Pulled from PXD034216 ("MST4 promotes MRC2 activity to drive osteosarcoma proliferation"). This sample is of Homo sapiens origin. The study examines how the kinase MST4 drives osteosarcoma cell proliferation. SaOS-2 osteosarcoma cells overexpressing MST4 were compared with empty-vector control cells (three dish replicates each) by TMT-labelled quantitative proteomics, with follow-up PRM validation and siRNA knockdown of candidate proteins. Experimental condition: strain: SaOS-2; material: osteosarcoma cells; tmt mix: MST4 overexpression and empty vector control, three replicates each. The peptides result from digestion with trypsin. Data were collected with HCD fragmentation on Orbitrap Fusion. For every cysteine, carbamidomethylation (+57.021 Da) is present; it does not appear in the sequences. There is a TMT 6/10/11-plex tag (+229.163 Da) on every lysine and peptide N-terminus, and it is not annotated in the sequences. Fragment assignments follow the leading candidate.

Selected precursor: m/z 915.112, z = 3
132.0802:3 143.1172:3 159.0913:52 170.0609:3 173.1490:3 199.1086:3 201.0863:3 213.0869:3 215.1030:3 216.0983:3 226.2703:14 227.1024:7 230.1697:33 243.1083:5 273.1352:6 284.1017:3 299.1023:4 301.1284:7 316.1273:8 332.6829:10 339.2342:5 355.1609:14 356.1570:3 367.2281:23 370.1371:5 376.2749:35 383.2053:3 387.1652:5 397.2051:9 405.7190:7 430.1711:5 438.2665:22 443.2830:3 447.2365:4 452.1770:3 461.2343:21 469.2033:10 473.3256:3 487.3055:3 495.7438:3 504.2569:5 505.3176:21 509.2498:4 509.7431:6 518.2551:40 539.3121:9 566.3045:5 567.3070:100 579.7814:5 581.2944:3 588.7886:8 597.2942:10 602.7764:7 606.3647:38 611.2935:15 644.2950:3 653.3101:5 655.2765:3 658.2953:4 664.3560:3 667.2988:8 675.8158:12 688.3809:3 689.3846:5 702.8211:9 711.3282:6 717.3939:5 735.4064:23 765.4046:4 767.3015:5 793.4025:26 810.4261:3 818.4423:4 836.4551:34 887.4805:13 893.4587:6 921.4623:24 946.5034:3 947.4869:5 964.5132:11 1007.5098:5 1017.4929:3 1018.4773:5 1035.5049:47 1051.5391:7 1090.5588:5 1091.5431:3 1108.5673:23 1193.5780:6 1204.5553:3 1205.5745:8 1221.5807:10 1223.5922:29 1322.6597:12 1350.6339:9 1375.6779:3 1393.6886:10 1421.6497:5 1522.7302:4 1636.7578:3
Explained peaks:
m/z 376.2749: y_1
m/z 505.3176: y_2
m/z 606.3647: y_3
m/z 735.4064: y_4
m/z 836.4551: y_5
m/z 964.5132: y_6
m/z 1051.5391: y_7
m/z 1108.5673: y_8
m/z 1223.5922: y_9
m/z 1322.6597: y_10
m/z 1393.6886: y_11
m/z 1522.7302: y_12
m/z 367.2281: b_1
m/z 438.2665: b_2
m/z 567.3070: b_3
m/z 664.3560: b_4
m/z 332.6829: b_4 2+
m/z 793.4025: b_5
m/z 397.2051: b_5 2+
m/z 921.4623: b_6
m/z 461.2343: b_6 2+
m/z 1035.5049: b_7
m/z 518.2551: b_7 2+
m/z 1221.5807: b_8
m/z 611.2935: b_8 2+
m/z 1350.6339: b_9
m/z 675.8158: b_9 2+
m/z 1421.6497: b_10
m/z 711.3282: b_10 2+
m/z 487.3055: y_2-H2O
m/z 717.3939: y_4-H2O
m/z 818.4423: y_5-H2O
m/z 946.5034: y_6-H2O
m/z 947.4869: y_6-NH3
m/z 1090.5588: y_8-H2O
m/z 1091.5431: y_8-NH3
m/z 1205.5745: y_9-H2O
m/z 1375.6779: y_11-H2O
m/z 1017.4929: b_7-H2O
m/z 1018.4773: b_7-NH3
m/z 509.2498: b_7-H2O 2+
m/z 509.7431: b_7-NH3 2+
m/z 1204.5553: b_8-NH3
m/z 602.7764: b_8-NH3 2+
m/z 667.2988: b_9-NH3 2+
m/z 702.8211: b_10-NH3 2+
m/z 339.2342: a_1
m/z 539.3121: a_3
m/z 765.4046: a_5
m/z 1007.5098: a_7
m/z 199.1086: EP-CO internal
m/z 201.0863: AE internal
m/z 215.1030: VD internal
m/z 216.0983: SQ internal
m/z 227.1024: EP internal
m/z 243.1083: QN internal
m/z 273.1352: NW-CO internal
m/z 301.1284: NW internal
m/z 316.1273: WE internal
m/z 355.1609: PEQ internal
m/z 387.1652: WEA internal
m/z 430.1711: NWE internal
m/z 469.2033: PEQN internal
m/z 159.0913: imm. W
m/z 230.1697: tag ion
ID: HAEPEQNWEAVDGSQTETEK (near certain)
Mods: only the fixed ones; Formula: C111[13C]8H181N29[15N]2O43; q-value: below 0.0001; Protein match: Cation-independent mannose-6-phosphate receptor (IGF2R, P11717); Observed mass: 2742.314 Da